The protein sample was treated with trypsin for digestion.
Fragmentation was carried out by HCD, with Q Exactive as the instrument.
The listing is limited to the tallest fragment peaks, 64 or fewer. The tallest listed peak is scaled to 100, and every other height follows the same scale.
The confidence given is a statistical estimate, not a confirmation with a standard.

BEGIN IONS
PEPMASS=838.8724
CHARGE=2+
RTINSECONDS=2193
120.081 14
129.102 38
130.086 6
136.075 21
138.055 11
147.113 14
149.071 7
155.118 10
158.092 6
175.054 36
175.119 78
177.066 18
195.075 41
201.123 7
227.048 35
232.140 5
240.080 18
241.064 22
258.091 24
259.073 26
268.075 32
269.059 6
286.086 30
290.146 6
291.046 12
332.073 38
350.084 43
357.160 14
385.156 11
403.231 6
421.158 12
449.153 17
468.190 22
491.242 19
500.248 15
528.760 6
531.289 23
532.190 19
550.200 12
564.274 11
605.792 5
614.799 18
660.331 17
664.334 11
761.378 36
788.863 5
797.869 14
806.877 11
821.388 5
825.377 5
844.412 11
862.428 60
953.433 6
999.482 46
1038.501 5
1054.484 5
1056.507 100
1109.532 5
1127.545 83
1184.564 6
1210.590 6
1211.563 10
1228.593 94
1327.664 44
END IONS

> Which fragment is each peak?
158.09,y(1)-NH3
175.05,a(1)
175.12,y(1)
201.12,internal-VT
286.09,b(2)-CH4SO
290.15,y(2)
332.07,b(2)-H2O
350.08,b(2)
385.16,b(3)-CH4SO
403.23,y(3)
421.16,a(3)
449.15,b(3)
491.24,y(8)-H2O²⁺
500.25,y(8)²⁺
528.76,y(9)²⁺
531.29,y(4)
532.19,b(4)-H2O
550.20,b(4)
564.27,y(10)²⁺
605.79,y(11)-H2O²⁺
614.80,y(11)²⁺
660.33,y(5)
664.33,y(12)²⁺
761.38,y(6)
806.88,precursor-CH4SO²⁺
844.41,y(7)-H2O
862.43,y(7)
999.48,y(8)
1038.50,y(9)-H2O
1056.51,y(9)
1109.53,y(10)-H2O
1127.55,y(10)
1210.59,y(11)-H2O
1211.56,y(11)-NH3
1228.59,y(11)
1327.66,y(12)

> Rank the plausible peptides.
(ac)-C(cam)M(ox)VTAGHTTEQLDR (0.90)

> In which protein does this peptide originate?
8-amino-7-oxononanoate synthase (TDE_2194, Q73KM3), residues 367 to 380.

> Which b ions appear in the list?
b2, b3 and b4.